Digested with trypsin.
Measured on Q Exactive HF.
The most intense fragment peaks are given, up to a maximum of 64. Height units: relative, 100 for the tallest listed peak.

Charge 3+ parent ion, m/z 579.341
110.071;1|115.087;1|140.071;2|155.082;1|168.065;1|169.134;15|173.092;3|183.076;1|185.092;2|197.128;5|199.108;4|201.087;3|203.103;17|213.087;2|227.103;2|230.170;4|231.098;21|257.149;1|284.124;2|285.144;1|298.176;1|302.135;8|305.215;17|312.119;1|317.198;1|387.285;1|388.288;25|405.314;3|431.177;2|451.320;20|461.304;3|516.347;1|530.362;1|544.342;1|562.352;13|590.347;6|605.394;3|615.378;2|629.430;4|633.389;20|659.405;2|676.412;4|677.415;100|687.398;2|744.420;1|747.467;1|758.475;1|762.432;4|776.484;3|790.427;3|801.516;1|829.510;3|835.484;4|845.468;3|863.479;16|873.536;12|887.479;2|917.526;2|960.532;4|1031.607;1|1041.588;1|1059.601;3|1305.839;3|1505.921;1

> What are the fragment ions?
451.320  y1
677.415  y3
776.484  y4
873.536  y5
1305.839  y6
1505.921  y8
231.098  b2
302.135  b3
431.177  b4
863.479  b5
960.532  b6
1059.601  b7
562.352  y2-H2O
659.405  y3-H2O
758.475  y4-H2O
213.087  b2-H2O
284.124  b3-H2O
845.468  b5-H2O
1041.588  b7-H2O
203.103  a2
835.484  a5
1031.607  a7
169.134  int(PV-CO)
173.092  int(EA-CO)
183.076  int(EA-H2O)
197.128  int(PV)
199.108  int(PE-CO)
201.087  int(EA)
227.103  int(PE)
530.362  int(K(tmtpro)P)
615.378  int(AEK(tmtpro)-H2O)
629.430  int(K(tmtpro)PV)
633.389  int(AEK(tmtpro))
762.432  int(EAEK(tmtpro))
305.215  whole tag

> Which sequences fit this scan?
TEAEK(tmtpro)PVPEK(tmtpro)
Certainty: near certain

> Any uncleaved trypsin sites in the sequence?
None.

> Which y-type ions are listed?
y1, y3, y4, y5, y6 and y8.